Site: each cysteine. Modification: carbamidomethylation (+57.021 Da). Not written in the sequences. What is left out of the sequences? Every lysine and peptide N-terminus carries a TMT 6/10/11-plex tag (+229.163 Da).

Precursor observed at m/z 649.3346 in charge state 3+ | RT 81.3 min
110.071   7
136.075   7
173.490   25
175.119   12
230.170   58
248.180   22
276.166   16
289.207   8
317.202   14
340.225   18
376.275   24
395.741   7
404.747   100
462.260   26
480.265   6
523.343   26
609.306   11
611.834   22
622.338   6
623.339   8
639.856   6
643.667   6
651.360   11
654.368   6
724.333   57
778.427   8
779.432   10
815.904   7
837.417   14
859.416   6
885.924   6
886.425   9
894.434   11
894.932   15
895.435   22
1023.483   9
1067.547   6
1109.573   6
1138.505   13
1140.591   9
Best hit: SYEDIADDERFK
ID confidence: 99%
Intensity explained: 65%; Bond coverage: 10 of 11; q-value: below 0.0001; Neutral mass: 1944.982 Da; Order not fixed by the main ion series: A6-D7
Annotation:
404.747 → y4(2+)
230.170 → intact tag
724.333 → b4
523.343 → y2
462.260 → y5(2+)
376.275 → y1
611.834 → y8(2+)
340.225 → y3(2+)
837.417 → b5
317.202 → b1
1138.505 → b8
609.306 → b3
1023.483 → b7
289.207 → a1
395.741 → y4-H2O(2+)
136.075 → immonium Y
1109.573 → y7
480.265 → b2

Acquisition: The sample comes from Sus scrofa domesticus. Experimental condition: strain: Large White; material: myocardial tissue. Cleaved with trypsin. Fragment spectra were generated by HCD and measured on Orbitrap Fusion.